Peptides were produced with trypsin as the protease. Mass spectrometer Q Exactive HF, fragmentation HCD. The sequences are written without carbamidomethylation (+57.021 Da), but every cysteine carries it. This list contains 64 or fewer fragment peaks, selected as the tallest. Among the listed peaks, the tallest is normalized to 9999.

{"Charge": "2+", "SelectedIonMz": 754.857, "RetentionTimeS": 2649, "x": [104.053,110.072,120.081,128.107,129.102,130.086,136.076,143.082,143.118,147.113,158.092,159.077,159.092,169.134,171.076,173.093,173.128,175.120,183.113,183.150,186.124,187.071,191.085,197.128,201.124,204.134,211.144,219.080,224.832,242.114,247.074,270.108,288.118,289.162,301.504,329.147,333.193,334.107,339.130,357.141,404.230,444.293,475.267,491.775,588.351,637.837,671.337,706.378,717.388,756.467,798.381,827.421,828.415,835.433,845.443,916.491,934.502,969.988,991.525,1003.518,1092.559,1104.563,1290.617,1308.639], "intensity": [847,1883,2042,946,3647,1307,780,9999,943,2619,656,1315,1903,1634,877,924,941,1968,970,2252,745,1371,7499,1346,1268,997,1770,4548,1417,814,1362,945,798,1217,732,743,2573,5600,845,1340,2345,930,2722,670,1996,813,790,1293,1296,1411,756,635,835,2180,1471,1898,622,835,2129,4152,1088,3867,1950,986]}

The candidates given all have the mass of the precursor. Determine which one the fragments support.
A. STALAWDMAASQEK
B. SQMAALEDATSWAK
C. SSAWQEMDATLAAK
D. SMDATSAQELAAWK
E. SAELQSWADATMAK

Option D. Ion matches (b and y): 1 for A, 2 for B, 1 for C, 11 for D and 3 for E.

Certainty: 99%
Matched peaks:
104.053	imm M
129.102	y_1-H2O
130.086	y_1-NH3
143.082	AA internal
147.113	y_1
159.077	SA internal
159.092	imm W
173.093	AT internal
187.071	DA internal
191.085	a_2
219.080	b_2
247.074	MD internal
270.108	DAT-H2O internal
288.118	DAT internal
329.147	AQE internal
333.193	y_2
334.107	b_3
404.230	y_3
475.267	y_4
588.351	y_5
717.388	y_6
916.491	y_8
1003.518	y_9
1104.563	y_10
Looks chimeric with: VTTDTGVEFDAVVR (2+, m/z 754.88): y_1 175.120, b_2 201.124, y_4 444.293, y_7 835.433, y_8 934.502, y_9 991.525, y_12 1308.639